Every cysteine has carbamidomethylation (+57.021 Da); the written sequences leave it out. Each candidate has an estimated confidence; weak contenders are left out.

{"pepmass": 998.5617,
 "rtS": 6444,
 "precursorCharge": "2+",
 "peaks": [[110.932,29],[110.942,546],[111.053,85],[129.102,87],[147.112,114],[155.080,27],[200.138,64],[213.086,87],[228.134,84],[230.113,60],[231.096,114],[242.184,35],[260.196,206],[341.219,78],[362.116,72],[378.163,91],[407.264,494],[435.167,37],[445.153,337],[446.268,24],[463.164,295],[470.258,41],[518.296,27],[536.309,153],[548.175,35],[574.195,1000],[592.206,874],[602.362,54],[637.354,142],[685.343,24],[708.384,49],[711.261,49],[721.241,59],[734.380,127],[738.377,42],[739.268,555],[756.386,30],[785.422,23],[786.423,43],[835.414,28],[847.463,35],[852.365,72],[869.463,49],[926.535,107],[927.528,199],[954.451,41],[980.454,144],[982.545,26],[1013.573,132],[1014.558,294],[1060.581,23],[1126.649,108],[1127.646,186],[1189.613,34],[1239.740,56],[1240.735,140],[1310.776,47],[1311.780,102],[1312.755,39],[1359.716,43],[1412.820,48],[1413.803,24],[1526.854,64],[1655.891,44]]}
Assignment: NLLENTALLSPIN(+0.98)GVVTAR
Match probability: 0.95
Formula: C87H150N24O29 | Calculated monoisotopic mass: 1995.1001 Da | Precursor error: +4.4 ppm | Neutral mass: 1995.109 Da | Stretches of unproven order: N1-L2, P11-N13, G14-V15, V16-R19
Fragment ions: 1014.558: y_10 | 927.528: y_9 | 1127.646: y_11 | 1240.735: y_12 | 1311.780: y_13 | 228.134: b_2 | 341.219: b_3 | 200.138: a_2 | 1526.854: y_15 | 602.362: y_6 | 869.463: b_8 | 1412.820: y_14 | 1655.891: y_16 | 738.377: b_7-H2O | 470.258: b_4 | 756.386: b_7 | 982.545: b_9 | 685.343: b_6 | 446.268: y_4

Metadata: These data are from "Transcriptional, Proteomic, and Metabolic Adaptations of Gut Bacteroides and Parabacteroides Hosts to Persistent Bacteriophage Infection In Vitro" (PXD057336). Digestion enzyme: trypsin. Fragmentation by HCD; spectra measured on Orbitrap Exploris 480.